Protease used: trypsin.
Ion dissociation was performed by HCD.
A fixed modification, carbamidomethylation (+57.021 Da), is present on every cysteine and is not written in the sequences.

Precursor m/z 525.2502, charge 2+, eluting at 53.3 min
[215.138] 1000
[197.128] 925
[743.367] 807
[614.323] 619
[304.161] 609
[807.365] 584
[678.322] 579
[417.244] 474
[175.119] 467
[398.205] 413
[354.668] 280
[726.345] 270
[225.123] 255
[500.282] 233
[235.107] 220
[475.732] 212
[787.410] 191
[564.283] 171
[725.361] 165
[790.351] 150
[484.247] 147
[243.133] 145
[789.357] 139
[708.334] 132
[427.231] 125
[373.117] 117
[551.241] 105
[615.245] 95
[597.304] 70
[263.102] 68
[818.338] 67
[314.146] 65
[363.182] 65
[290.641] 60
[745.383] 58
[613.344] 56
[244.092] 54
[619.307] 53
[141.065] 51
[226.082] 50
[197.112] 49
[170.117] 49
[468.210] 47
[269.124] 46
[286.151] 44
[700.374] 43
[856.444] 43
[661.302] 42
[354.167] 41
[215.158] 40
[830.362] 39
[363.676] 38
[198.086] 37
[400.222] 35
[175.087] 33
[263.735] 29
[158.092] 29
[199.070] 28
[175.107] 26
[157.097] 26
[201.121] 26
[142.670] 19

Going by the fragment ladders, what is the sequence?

Neutral precursor mass: 1048.486 Da, from m/z 525.2502 at charge 2+.

y-ion series, C-terminus onward, starting at 19.018 (water plus a proton):
y1 175.119: +156.101 = R
y2 304.161: +129.042 = E
y3 417.244: +113.083 = L/I
y4 564.283: +147.039 = M(+15.99)
y5 678.322: +114.039 = N
y6 807.365: +129.043 = E
How far from the last y ion to MH+? 242.13 = perhaps E + L/I, or K + N (order unknown)

Together the steps give (242.13 Da)ENM[Oxidation]LER, with each open stretch written as its mass. L = Leu or Ile.

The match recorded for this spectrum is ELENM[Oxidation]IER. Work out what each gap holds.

The gap of 242.13 is EL, calculated 242.127.
The peptide's calculated mass is 1048.486 Da.

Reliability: 99%
Fragment ions:
y1 175.119
y2 304.161
y3 417.244
y4 564.283
y5 678.322
y6 807.365
b2 243.133
y1-NH3 158.092
y2-H2O 286.151
y3-NH3 400.222
y4-CH4SO 500.282
y5-CH4SO 614.323
y6-CH4SO 743.367
y6-H2O 789.357
b2-H2O 225.123
b3-H2O 354.167
b4-H2O 468.210
b5-H2O 615.245
a2 215.138
int EN-H2O 226.082
int EN 244.092